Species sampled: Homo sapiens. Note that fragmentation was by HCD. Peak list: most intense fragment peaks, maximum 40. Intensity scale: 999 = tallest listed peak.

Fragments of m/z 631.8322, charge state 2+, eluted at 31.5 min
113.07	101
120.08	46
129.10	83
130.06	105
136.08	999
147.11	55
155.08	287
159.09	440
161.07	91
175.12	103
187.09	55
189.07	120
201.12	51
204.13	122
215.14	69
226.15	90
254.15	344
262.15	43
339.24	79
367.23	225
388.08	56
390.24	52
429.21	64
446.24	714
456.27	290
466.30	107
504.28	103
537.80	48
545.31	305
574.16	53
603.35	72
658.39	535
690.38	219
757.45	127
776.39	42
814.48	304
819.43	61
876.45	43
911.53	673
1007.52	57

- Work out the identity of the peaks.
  {"136.08": "Y immonium", "155.08": "int. PG", "161.07": "a2", "175.12": "y1", "189.07": "b2", "254.15": "int. PGV", "262.15": "y2", "367.23": "int. PGVL", "429.21": "y4-17", "446.24": "y4", "456.27": "y9^2+", "466.30": "int. PGVLV", "537.80": "y10^2+", "545.31": "y5", "658.39": "y6", "757.45": "y7", "814.48": "y8", "911.53": "y9"}

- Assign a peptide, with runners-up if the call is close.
  GMYPGVLVPSSR
Certainty: confident, 99%